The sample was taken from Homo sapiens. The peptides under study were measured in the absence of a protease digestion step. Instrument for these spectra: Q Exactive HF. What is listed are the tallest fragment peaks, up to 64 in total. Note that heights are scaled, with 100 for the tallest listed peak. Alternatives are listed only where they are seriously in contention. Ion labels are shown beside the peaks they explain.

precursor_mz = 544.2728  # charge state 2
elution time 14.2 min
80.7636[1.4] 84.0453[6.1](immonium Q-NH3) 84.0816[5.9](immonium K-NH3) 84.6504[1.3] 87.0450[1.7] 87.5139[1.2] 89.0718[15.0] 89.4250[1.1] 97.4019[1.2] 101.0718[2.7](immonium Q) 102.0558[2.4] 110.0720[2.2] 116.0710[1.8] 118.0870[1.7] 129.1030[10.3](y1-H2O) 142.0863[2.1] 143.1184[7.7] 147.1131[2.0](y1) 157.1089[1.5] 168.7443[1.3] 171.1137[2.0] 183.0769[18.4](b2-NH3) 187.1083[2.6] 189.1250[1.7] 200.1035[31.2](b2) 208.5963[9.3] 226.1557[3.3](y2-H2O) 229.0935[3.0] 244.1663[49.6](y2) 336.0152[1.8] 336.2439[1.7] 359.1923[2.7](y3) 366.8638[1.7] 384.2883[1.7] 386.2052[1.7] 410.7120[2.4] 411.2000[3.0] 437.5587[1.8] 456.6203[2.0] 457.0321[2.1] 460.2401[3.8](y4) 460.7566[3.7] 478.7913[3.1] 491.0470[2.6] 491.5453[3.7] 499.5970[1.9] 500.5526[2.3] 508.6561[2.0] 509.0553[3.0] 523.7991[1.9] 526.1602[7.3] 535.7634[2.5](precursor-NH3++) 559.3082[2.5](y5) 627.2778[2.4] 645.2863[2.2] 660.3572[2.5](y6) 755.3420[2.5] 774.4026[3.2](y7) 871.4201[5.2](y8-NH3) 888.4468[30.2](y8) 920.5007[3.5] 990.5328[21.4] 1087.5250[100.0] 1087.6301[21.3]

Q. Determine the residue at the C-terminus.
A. K = lysine.

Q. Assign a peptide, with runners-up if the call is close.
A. AQNNTVTDPK [99%]

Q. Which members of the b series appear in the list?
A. b2.